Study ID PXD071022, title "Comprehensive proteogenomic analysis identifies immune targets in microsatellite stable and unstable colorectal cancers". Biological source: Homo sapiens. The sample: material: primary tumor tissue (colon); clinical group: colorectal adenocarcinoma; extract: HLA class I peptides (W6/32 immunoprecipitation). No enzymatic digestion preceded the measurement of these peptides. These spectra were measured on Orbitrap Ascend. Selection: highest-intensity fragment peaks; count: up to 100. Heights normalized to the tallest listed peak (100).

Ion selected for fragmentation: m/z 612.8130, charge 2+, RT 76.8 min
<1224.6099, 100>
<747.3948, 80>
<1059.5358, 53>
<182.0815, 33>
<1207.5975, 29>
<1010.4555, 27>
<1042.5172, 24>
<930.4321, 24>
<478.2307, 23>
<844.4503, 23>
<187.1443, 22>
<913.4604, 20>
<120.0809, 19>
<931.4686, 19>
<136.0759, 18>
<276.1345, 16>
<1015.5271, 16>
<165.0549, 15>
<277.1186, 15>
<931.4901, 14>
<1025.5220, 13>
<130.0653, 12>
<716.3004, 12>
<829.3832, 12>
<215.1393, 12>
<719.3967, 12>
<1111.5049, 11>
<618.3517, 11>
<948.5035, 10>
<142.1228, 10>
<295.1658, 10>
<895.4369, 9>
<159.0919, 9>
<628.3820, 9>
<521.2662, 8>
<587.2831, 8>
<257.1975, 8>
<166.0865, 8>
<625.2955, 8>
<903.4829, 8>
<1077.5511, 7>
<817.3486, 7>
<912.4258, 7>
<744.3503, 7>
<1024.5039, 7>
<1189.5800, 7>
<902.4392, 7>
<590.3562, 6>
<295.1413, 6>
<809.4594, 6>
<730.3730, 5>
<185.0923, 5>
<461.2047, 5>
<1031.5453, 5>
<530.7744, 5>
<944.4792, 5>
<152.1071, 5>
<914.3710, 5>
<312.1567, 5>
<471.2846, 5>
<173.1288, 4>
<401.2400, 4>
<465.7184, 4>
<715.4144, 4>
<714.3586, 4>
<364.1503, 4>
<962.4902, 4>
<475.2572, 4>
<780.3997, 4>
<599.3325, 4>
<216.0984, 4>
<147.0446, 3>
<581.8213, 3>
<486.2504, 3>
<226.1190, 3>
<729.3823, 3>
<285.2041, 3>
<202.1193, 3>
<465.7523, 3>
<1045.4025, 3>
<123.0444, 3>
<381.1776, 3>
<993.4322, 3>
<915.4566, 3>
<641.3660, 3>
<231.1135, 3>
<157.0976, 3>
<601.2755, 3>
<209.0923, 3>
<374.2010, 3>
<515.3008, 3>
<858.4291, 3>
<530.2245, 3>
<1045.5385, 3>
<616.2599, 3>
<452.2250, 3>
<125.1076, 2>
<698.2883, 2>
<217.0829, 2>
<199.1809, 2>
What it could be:
  RKWFEPSQF, probability 0.99
Formula: C59H81N15O14
Intensity explained: 43%
Backbone bonds with an ion: 6 of 8
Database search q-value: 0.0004
Species: Homo sapiens
Neutral mass: 1223.611 Da
Peaks accounted for:
mz,ion
166.09,y_1
381.18,y_3
478.23,y_4
285.20,b_2
471.28,b_3
618.35,b_4
747.39,b_5
374.20,b_5++
844.45,b_6
1059.54,b_8
276.13,y_2-H2O
277.12,y_2-NH3
364.15,y_3-NH3
461.20,y_4-NH3
729.38,b_5-H2O
730.37,b_5-NH3
1042.52,b_8-NH3
521.27,b_8-H2O++
590.36,a_4
719.40,a_5
1031.55,a_8
1224.61,prec
120.08,imm. F
159.09,imm. W
Likely co-fragmented peptide: LTDDGNKWLY [z=2] - y_1 182.08, b_2 215.14, y_2 295.17, b_6 616.26, b_7 744.35, y_6 780.40, y_7 895.44, b_8 930.43, y_8 1010.46, y_9 1111.50